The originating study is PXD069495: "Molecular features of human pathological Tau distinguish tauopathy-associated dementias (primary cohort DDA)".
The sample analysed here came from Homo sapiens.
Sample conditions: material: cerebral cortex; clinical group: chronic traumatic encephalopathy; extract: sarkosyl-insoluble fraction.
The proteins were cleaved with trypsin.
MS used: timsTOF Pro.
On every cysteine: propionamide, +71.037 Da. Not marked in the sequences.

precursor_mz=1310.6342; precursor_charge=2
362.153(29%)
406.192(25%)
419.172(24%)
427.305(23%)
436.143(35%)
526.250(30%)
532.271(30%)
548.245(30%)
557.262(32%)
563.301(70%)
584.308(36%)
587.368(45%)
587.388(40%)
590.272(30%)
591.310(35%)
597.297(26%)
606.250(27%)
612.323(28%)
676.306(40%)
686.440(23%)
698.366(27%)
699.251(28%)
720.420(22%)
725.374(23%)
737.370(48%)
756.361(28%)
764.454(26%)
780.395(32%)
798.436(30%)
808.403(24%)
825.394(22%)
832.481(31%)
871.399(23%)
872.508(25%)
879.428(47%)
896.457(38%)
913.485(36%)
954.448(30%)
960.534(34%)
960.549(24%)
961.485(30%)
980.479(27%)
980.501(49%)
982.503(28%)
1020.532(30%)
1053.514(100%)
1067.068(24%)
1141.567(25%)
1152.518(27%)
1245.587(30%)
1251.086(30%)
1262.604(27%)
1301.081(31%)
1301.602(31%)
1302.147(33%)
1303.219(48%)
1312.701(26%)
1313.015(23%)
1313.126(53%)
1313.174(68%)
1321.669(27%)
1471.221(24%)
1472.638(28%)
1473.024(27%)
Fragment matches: 1053.514 [b10] | 587.368 [y4] | 1302.147 [precursor-NH3++] | 954.448 [b9] | 597.297 [b6] | 686.440 [y5] | 825.394 [b8]
Best match: STHALSEVEVESDSFMNAVLWLR
Probability: 0.90
Alternative assignments: nothing close
Formula: C115H178N30O38S
Calculated monoisotopic mass: 2619.2639 Da
Precursor error: -3.8 ppm
Share of listed intensity explained: 13%
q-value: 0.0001
From protein: Acylamino-acid-releasing enzyme (APEH, P13798)
Location: 705-727
Taxon: Homo sapiens
Observed mass: 2619.254 Da